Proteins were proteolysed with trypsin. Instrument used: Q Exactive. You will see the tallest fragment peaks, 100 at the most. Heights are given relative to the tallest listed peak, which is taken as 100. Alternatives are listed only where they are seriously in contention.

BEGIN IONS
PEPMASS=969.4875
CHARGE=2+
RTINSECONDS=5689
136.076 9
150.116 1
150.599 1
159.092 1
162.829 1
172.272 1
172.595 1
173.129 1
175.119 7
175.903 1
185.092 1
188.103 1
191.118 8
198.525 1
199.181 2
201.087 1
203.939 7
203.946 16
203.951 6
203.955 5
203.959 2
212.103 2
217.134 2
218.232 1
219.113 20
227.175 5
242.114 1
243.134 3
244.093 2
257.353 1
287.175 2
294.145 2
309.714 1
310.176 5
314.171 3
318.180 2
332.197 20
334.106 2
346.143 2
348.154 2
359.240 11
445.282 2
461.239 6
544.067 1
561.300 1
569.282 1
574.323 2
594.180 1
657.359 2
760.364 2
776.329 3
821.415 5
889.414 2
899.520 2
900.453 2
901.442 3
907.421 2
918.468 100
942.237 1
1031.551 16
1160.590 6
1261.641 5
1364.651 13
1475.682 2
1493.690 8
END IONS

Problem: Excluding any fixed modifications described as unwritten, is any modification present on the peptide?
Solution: Nope.

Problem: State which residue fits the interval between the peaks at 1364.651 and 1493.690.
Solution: The difference is 129.039, which corresponds to glutamate (E), residue mass 129.043.

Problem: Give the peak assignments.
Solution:
y1 +R: 175.119
y3 +AI: 359.240
y5 +SD: 561.300
y7 +PY: 821.415
y8 +P: 918.468
y9 +L: 1031.551
y10 +E: 1160.590
y11 +T: 1261.641
y12 +C: 1364.651
y13 +E: 1493.690
b2 +AF: 219.113
b3 +L: 332.197
b4 +L: 445.282
b5 +E: 574.323
b8 +CTE: 907.421
y8-H2O: 900.453
y8-NH3: 901.442
y13-H2O: 1475.682
b7-H2O: 760.364
b8-H2O: 889.414
a2: 191.118
internal LL-CO: 199.181
internal LL: 227.175
internal LE: 243.134
internal ECT: 334.106
internal LEC: 346.143
internal PYS: 348.154
immonium Y: 136.076

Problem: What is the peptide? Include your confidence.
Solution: AFLLECTELPPYSDAIR
Posterior probability: 99%
Not ruled out: none

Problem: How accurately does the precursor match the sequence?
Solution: The computed m/z is 969.4875; the error is therefore 0.0 ppm.

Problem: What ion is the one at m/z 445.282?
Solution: m/z 445.282: b4, the first 4 residues (AFLL), charge 1+.

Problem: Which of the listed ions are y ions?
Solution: y1, y3, y5, y7, y8, y9, y10, y11, y12 and y13.

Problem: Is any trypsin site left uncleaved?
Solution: There are none.